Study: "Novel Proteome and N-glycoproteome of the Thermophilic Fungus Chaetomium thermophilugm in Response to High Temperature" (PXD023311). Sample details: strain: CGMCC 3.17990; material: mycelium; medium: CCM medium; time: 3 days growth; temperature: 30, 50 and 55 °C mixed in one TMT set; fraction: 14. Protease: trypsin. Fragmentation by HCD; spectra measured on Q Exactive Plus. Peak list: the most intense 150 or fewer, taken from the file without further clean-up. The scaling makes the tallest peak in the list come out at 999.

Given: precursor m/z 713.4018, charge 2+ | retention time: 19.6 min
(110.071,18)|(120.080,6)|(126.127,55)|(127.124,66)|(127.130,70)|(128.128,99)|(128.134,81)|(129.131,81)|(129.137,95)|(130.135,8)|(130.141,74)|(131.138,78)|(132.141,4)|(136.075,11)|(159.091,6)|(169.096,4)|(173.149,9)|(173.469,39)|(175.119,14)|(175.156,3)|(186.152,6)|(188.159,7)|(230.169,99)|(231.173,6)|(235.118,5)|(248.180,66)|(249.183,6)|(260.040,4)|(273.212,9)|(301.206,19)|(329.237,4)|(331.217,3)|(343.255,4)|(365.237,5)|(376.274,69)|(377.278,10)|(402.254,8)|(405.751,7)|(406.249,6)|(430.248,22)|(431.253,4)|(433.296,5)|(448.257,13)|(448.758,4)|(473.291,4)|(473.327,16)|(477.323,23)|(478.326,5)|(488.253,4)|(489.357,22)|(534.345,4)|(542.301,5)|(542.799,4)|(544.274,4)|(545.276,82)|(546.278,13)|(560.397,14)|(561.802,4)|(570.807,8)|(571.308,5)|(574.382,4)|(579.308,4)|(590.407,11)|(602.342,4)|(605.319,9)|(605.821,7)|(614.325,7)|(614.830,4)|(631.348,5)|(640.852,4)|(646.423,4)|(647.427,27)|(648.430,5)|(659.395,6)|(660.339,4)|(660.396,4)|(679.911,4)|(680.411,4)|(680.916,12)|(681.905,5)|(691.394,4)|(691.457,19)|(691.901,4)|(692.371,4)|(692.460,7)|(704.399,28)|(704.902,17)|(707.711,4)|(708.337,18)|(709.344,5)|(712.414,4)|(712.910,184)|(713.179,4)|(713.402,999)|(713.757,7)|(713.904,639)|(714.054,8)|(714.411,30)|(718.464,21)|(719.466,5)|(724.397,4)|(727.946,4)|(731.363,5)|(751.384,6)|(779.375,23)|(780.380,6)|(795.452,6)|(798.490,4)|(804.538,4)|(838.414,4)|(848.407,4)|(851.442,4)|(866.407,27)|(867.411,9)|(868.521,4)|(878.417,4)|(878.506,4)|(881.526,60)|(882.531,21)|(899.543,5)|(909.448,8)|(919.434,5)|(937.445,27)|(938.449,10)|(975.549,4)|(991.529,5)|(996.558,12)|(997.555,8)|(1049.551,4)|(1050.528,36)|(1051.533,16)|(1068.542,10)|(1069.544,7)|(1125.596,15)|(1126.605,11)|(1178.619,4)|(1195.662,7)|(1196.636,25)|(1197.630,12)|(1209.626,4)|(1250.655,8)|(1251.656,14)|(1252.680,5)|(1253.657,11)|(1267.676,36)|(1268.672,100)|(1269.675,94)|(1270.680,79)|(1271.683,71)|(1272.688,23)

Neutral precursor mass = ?
1424.789 Da; that is (m/z − 1.00728) times 2.

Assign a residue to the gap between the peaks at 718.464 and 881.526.
That is a gap of 163.062, so it matches tyrosine (Y) (residue mass 163.063).

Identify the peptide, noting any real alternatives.
(+229.16)-AEDYASALK(+229.16)
Estimated confidence: confident, 99%

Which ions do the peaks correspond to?
m/z 126.127: tag reporter
m/z 127.124: tag reporter
m/z 127.130: tag reporter
m/z 128.128: tag reporter
m/z 128.134: tag reporter
m/z 129.131: tag reporter
m/z 129.137: tag reporter
m/z 130.135: tag reporter
m/z 130.141: tag reporter
m/z 131.138: tag reporter
m/z 132.141: tag reporter iso1
m/z 136.075: imm(Y)
m/z 230.169: whole tag
m/z 231.173: whole tag iso1
m/z 273.212: a1+
m/z 301.206: b1+
m/z 376.274: y1+
m/z 377.278: y1+ iso1
m/z 402.254: a2+
m/z 430.248: b2+
m/z 431.253: b2+ iso1
m/z 489.357: y2+
m/z 545.276: b3+
m/z 546.278: b3+ iso1
m/z 560.397: y3+
m/z 647.427: y4+
m/z 648.430: y4+ iso1
m/z 704.399: precursor-H2O++
m/z 704.902: precursor-H2O++ iso1
m/z 708.337: b4+
m/z 709.344: b4+ iso1
m/z 713.402: precursor++
m/z 713.904: precursor++ iso1
m/z 714.411: precursor++ iso2
m/z 718.464: y5+
m/z 719.466: y5+ iso1
m/z 751.384: a5+
m/z 779.375: b5+
m/z 780.380: b5+ iso1
m/z 838.414: a6+
m/z 866.407: b6+
m/z 867.411: b6+ iso1
m/z 881.526: y6+
m/z 882.531: y6+ iso1
m/z 909.448: a7+
m/z 919.434: b7-H2O+
m/z 937.445: b7+
m/z 938.449: b7+ iso1
m/z 996.558: y7+
m/z 997.555: y7+ iso1
m/z 1050.528: b8+
m/z 1051.533: b8+ iso1
m/z 1125.596: y8+
m/z 1126.605: y8+ iso1

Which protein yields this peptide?
Exopeptidase-like protein (CTHT_0060400, G0SF10, Chaetomium thermophilum), residues 646 to 654.